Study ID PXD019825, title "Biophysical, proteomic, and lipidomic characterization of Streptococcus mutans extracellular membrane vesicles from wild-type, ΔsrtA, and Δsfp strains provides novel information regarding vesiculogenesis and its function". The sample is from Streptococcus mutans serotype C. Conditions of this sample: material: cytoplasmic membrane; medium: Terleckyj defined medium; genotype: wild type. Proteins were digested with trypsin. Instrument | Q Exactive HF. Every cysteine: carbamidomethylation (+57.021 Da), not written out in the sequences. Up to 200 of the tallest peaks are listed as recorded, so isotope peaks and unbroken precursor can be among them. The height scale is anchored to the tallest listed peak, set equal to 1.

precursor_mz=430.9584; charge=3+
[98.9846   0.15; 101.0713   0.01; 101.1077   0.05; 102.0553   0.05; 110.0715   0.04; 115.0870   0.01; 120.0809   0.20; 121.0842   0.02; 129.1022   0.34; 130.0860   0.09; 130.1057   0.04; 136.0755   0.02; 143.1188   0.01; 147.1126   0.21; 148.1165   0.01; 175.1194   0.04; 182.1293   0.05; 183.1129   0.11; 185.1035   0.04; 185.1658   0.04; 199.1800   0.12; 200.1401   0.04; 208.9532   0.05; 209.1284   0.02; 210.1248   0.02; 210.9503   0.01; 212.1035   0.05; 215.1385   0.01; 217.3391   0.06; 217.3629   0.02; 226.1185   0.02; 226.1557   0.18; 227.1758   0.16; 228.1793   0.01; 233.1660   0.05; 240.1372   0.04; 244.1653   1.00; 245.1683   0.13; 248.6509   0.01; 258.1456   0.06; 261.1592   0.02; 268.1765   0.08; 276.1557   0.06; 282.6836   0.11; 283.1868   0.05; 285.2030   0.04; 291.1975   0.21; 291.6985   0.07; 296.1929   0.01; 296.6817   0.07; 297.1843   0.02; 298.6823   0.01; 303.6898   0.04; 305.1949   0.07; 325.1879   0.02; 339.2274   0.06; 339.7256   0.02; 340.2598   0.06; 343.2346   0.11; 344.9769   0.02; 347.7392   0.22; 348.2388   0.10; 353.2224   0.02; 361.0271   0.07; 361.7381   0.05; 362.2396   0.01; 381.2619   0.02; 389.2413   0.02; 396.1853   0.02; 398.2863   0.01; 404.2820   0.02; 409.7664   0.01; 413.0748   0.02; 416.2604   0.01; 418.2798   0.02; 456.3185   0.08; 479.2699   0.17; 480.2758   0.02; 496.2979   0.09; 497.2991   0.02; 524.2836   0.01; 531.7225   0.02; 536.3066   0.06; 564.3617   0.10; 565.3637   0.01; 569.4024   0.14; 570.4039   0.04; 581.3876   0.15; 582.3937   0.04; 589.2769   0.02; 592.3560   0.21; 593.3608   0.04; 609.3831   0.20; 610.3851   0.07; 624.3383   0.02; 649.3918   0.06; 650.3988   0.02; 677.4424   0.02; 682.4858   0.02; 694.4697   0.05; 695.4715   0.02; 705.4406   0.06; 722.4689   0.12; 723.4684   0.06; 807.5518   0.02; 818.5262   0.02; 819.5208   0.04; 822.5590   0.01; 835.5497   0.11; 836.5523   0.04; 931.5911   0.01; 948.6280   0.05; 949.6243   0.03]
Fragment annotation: a1 (101.11), y1-H2O (129.10), y1-NH3 (130.09), y1-H2O iso1 (130.11), y1 (147.11), y1 iso1 (148.12), int(LL-CO) (199.18), int(PN) (212.10), y2-H2O (226.16), int(LL) (227.18), int(LL) iso1 (228.18), b4-NH3²⁺ (240.14), y2 (244.17), y2 iso1 (245.17), b4²⁺ (248.65), b2-NH3 (268.18), b2 (285.20), b5-H2O²⁺ (296.19), b5-NH3²⁺ (296.68), b5-NH3²⁺ iso1 (297.18), b5²⁺ (305.19), int(PNL) (325.19), int(LLL) (340.26), y3 (343.23), b6-NH3²⁺ (353.22), b6²⁺ (361.74), b6²⁺ iso1 (362.24), y7²⁺ (398.29), b7-NH3²⁺ (409.77), b7²⁺ (418.28), y4 (456.32), b4-NH3 (479.27), b4-NH3 iso1 (480.28), b4 (496.30), b4 iso1 (497.30), b10-NH3²⁺ (564.36), y5 (569.40), y5 iso1 (570.40), a5 (581.39), a5 iso1 (582.39), b5-NH3 (592.36), b5-NH3 iso1 (593.36), b5 (609.38), b5 iso1 (610.39), y6 (682.49), a6 (694.47), a6 iso1 (695.47), b6-NH3 (705.44), b6 (722.47), b6 iso1 (723.47), a7 (807.55), b7-NH3 (818.53), b7 (835.55), b7 iso1 (836.55), b8 (948.63), b8 iso1 (949.62)
Plausible peptides: {"KRPNLLLLVPK": 0.99}
Modified residues: none
Chemical formula: C61H111N17O13
Precursor mass error: -1.0 ppm
Bonds covered: 8 of 10
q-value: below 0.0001
From protein: Type-2 restriction enzyme (SMU_506, Q8DVI2)
Neutral mass: 1289.853 Da